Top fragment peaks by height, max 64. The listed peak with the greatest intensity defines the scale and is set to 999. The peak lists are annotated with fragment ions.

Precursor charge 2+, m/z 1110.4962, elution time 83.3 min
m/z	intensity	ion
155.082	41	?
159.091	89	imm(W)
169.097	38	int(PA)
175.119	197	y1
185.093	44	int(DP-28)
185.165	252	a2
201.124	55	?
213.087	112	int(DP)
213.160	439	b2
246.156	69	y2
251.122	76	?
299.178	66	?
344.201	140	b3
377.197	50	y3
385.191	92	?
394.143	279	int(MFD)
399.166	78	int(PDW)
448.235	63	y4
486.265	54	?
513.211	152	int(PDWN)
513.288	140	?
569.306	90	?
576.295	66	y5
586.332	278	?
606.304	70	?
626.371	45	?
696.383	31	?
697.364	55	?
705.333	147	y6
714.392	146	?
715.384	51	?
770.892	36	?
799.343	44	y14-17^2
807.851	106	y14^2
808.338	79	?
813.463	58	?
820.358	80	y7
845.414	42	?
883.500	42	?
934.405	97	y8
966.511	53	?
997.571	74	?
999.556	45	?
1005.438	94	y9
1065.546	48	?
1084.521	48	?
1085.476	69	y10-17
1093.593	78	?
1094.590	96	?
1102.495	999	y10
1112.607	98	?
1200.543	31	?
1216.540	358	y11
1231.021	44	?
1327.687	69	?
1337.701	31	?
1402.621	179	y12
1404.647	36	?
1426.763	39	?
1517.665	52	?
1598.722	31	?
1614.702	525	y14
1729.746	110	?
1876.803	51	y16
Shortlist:
#1 LVMFDPDWNPANDEQAMAR (99%)
Modifications: none | Formula: C96H142N26O31S2 | Calculated mass: 2218.9776 Da | Cleavages seen: 15 of 18 | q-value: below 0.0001 | From protein: DNA repair and recombination protein RAD54-like (Rad54l, P70270) | Location: 588-606 | Organism: Mus musculus | Order not fixed by the main ion series: L1-V2, F4-D5, P6-D7

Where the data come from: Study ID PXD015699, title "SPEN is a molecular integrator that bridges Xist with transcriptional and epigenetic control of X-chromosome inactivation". The biological material was derived from Mus musculus. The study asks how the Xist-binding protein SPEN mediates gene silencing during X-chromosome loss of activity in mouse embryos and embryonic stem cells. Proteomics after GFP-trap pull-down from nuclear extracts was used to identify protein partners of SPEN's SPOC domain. Conditions of this sample: material: nuclear extract; extract: GFP-trap immunoprecipitate. Protease: trypsin. Instrument: Q Exactive HF-X; fragmentation: HCD.